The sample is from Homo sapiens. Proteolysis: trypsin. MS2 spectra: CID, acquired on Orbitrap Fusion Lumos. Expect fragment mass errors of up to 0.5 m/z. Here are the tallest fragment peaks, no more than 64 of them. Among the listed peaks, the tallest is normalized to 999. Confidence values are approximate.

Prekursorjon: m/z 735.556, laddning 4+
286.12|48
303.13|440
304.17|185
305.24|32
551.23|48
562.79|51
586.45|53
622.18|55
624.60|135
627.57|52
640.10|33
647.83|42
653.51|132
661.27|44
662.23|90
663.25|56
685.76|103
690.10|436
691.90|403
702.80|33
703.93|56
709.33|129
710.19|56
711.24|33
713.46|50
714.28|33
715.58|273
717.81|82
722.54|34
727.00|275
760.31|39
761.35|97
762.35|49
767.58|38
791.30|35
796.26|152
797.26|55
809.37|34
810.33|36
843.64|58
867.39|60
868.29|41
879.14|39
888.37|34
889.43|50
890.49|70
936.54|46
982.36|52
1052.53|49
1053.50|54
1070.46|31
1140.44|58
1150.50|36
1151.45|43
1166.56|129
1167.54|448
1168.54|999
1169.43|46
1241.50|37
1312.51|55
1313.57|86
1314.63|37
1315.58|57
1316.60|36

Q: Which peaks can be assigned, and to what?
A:
y2-H2O: 286.12
y4: 551.23
y5: 622.18
b14^3+: 624.60
b15^3+: 653.51
y13^2+ or b16-H2O^3+: 685.76
b16^3+: 691.90
y6: 709.33
y6 isotope: 710.19
b17^3+: 715.58
y7: 796.26
y7 isotope: 797.26
y8: 867.39
y8 isotope: 868.29
y9: 982.36
y11-NH3: 1166.56

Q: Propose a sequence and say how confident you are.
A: [TMT6plex]-RYESYGMHSDDDANSDASSAC[Carbamidomethyl]SER
P(correct): 0.99

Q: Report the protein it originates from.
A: CLIP-associating protein 2 (CLASP2, O75122), residues 613 to 636.

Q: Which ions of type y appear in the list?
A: y4, y5, y6, y7, y8 and y9.